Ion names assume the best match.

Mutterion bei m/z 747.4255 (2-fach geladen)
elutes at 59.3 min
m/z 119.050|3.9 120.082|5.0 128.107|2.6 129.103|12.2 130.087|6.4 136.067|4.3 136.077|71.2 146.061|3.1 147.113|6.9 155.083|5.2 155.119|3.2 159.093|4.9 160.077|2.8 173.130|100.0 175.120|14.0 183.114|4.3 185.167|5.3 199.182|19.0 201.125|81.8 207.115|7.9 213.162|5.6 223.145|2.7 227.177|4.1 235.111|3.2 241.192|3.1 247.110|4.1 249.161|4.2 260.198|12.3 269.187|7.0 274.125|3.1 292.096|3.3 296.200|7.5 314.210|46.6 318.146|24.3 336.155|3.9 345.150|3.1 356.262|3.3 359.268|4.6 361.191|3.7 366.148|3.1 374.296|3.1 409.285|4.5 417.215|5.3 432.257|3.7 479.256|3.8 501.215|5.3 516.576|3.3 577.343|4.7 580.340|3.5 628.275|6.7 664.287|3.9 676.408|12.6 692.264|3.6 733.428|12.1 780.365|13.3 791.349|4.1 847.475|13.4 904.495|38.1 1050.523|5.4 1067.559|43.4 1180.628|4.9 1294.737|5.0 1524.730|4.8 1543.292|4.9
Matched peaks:
147.11: y1 +K
260.20: y2 +L
359.27: y3 +V
676.41: y6 +PGY
733.43: y7 +G
847.48: y8 +N
904.50: y9 +G
1067.56: y10 +Y
201.13: b2 +TV
314.21: b3 +L
129.10: y1-18
130.09: y1-17
183.11: b2-18
296.20: b3-18
409.29: b4-18
173.13: a2
155.08: internal GP
185.17: internal VL-28
199.18: internal LL-28
213.16: internal VL
227.18: internal LL
318.15: internal PGY
417.22: internal PGYV
136.08: Imm-Y
Proposed peptides:
1. TVLLYGNGPGYVLK | confident, 99%
Modifications: none | Theoretical neutral mass: 1492.8290 Da | Error: +5.0 ppm | Explained intensity: 75% | Order not shown by the fragments: T1-V2, P9-Y11

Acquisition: The sample was prepared from Homo sapiens. MS2 fragmentation method: HCD.